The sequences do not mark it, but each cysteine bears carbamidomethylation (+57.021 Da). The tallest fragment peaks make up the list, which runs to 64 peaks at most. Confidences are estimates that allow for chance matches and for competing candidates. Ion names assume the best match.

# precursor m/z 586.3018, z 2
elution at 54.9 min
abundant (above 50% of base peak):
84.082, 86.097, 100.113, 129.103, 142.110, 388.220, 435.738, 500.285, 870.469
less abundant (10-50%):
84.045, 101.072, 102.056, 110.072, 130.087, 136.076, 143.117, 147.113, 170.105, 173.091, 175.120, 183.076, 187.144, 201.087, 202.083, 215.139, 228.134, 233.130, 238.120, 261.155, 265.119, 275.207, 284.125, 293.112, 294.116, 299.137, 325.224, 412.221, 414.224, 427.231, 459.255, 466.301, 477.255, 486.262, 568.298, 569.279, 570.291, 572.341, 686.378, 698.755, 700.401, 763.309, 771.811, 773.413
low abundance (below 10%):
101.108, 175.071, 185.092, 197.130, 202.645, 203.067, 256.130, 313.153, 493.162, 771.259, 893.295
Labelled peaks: 147.113 = y1 +K; 388.220 = y4 +PGS; 459.255 = y5 +A; 572.341 = y6 +I; 686.378 = y7 +N; 773.413 = y8 +S; 870.469 = y9 +P; 435.738 = y9^2; 486.262 = y10^2 +T; 201.087 = b2 +EA; 129.103 = y1-H2O; 130.087 = y1-NH3; 477.255 = y10-H2O^2; 183.076 = b2-H2O; 284.125 = b3-H2O; 102.056 = a1; 173.091 = a2; 299.137 = int. PSN; 313.153 = int. APGS; 412.221 = int. PSNI; 84.045 = imm E-H2O; 84.082 = imm K-NH3; 86.097 = imm L/I; 101.108 = imm K
Best candidate: EATPSNIAPGSK
Confidence: confident
Modifications: none; Bond coverage: 8 of 11; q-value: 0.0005; Protein match: Protein HIR2 (HIR2, P32480); Neutral mass: 1170.589 Da

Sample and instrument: This sample is of Saccharomyces cerevisiae origin. Experimental condition: treatment: anti-FLAG pull-down (bait Xrn1-FLAG); extract: SDS-PAGE in-gel tryptic digest. Proteins were subjected to digestion with trypsin. Mass spectrometer Q Exactive, fragmentation HCD.